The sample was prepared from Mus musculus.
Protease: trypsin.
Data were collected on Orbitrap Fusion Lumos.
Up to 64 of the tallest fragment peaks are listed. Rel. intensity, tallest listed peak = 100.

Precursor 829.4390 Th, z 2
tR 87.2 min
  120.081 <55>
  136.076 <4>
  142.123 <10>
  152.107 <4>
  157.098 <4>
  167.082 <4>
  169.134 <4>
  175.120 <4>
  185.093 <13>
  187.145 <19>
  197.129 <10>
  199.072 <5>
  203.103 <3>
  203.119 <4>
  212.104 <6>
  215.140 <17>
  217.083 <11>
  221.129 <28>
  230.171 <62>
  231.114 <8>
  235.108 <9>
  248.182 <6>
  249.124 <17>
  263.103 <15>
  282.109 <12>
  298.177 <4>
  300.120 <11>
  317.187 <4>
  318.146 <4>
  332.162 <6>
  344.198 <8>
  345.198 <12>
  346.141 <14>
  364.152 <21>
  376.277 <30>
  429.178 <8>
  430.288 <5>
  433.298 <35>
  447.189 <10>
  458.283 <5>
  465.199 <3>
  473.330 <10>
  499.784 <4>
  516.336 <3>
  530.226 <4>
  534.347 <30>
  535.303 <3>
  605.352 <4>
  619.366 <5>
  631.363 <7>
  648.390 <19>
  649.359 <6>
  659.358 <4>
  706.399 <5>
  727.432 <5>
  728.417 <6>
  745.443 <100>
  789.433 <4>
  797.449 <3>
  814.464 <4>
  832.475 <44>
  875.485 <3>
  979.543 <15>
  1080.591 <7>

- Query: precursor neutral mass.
  The value is 1656.863 Da, the product of (m/z − 1.00728) and 2.

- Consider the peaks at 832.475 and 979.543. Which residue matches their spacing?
  The gap equals 147.068 and corresponds to phenylalanine (F), which has a residue mass of 147.068.

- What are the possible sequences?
  - LTFDTTFSPNTGK[TMT6plex] (confidence 99%)

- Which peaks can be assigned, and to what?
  {"imm. F": 120.081, "internal-SP-CO": 157.098, "internal-SP-H2O": 167.082, "internal-SP": 185.093, "a(2)": 187.145, "b(2)-H2O": 197.129, "internal-DT-H2O": 199.072, "internal-TT": 203.103, "internal-PN": 212.104, "b(2)": 215.140, "internal-DT": 217.083, "internal-TF-CO": 221.129, "tag ion": 230.171, "internal-TF-H2O": 231.114, "internal-FS": 235.108, "internal-TF": 249.124, "internal-FD": 263.103, "internal-FSP": 332.162, "b(3)-H2O": 344.198, "internal-TFD-H2O": 346.141, "internal-TFD": 364.152, "y(1)": 376.277, "y(2)": 433.298, "internal-TFDT": 465.199, "y(3)-H2O": 516.336, "y(3)": 534.347, "y(4)-NH3": 631.363, "y(4)": 648.390, "y(5)-H2O": 727.432, "y(5)-NH3": 728.417, "y(5)": 745.443, "y(6)-H2O": 814.464, "y(6)": 832.475, "y(7)": 979.543, "y(8)": 1080.591}

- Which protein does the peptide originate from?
  Non-selective voltage-gated ion channel VDAC2 (Vdac2, Q60930), residues 109 to 121.